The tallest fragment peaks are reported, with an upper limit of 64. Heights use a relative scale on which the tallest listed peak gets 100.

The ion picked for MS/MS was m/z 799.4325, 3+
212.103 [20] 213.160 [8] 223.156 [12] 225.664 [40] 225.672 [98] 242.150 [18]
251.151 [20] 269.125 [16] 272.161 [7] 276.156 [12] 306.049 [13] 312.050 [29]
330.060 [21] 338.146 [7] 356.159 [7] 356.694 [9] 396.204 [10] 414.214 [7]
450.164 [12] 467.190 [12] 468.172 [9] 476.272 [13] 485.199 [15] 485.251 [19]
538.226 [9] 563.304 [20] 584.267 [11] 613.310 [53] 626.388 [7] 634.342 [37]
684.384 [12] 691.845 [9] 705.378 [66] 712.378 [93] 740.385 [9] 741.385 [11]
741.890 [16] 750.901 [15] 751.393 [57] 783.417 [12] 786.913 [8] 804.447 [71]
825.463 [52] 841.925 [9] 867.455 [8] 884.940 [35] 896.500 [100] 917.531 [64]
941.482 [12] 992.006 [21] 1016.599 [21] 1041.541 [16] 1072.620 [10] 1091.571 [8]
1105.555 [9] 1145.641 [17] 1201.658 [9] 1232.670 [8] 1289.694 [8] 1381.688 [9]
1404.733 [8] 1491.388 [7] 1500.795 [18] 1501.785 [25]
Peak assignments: 896.500 -> b8, 712.378 -> b6, 804.447 -> y8, 705.378 -> y7, 917.531 -> y9, 613.310 -> b5, 825.463 -> b7, 634.342 -> y6, 1501.785 -> y15 iso1, 1016.599 -> y10, 212.103 -> internal PN, 563.304 -> y5, 251.151 -> b2, 485.251 -> b4, 242.150 -> internal VAA, 1500.795 -> y15, 1145.641 -> y11, 741.890 -> y15-H2O++, 269.125 -> internal PNG, 485.199 -> internal PNGSE, 750.901 -> y15++, 476.272 -> y4, 684.384 -> a6, 223.156 -> a2, 276.156 -> y2, 584.267 -> internal PNGSEV, 396.204 -> b3-H2O, 356.694 -> b6++, 740.385 -> b14++, 213.160 -> internal VI, 1289.694 -> y13, 1232.670 -> y12, 414.214 -> b3, 356.159 -> internal PNGS
Best match: HIYAQVIAPNGSEVLVAASTVEK
Match probability: 99%
PTMs: none | Molecular formula: C107H174N28O34 | Precursor mass error: +0.4 ppm | Cleavages seen: 18 of 22 | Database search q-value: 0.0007 | Observed mass: 2395.276 Da | Residues whose order the peaks leave open: H1-I2, P9-N10, T20-V21, E22-K23

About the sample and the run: Proteolytic enzyme: trypsin. Note that the data were acquired on Orbitrap Exploris 480 with HCD fragmentation.